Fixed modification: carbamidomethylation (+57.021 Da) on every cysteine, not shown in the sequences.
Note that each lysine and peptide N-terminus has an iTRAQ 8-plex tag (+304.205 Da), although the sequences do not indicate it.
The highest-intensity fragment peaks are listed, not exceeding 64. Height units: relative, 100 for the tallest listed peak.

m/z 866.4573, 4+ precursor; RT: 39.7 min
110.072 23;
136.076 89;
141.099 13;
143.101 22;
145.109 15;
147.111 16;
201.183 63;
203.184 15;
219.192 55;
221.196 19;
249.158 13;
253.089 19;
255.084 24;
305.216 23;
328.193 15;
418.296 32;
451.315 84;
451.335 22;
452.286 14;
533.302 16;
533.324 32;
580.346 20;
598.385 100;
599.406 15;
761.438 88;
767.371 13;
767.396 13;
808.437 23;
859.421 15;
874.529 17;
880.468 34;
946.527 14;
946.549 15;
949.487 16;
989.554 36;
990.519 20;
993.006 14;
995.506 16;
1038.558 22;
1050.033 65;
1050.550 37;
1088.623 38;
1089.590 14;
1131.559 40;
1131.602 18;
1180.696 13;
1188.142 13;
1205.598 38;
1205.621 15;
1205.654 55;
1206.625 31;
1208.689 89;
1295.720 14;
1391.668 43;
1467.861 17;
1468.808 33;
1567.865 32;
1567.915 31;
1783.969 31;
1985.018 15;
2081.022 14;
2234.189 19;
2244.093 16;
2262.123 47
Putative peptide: LDEGGKPYVTDNSNYIVDLYFK
How sure: 0.99
Formula: C138[13C]21H244N35[15N]3O47 | Intensity explained: 50% | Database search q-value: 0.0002
Peak labels: y1 at 451.315; y2 at 598.385; y3 at 761.438; y4 at 874.529; y5 at 989.554; y6 at 1088.623; b1 at 418.296; b2 at 533.324; b6 at 1208.689; b8 at 1468.808; b9 at 1567.915; b11 at 1783.969; b12^2+ at 949.487; b13 at 1985.018; b13^2+ at 993.006; b14^2+ at 1050.033; b15 at 2262.123; b15^2+ at 1131.559; b16^2+ at 1188.142; b14-18 at 2081.022; b15-18 at 2244.093; immonium Y at 136.076

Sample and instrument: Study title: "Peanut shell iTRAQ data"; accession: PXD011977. The sample was obtained from Arachis hypogaea. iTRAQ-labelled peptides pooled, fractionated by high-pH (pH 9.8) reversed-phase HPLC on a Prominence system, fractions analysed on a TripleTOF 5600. Sample details: run type: fraction series; material: shell; extract: high-pH reversed-phase peptide fraction; itraq channels: mixed treatment conditions. Digested with trypsin. Data acquired on TripleTOF 5600.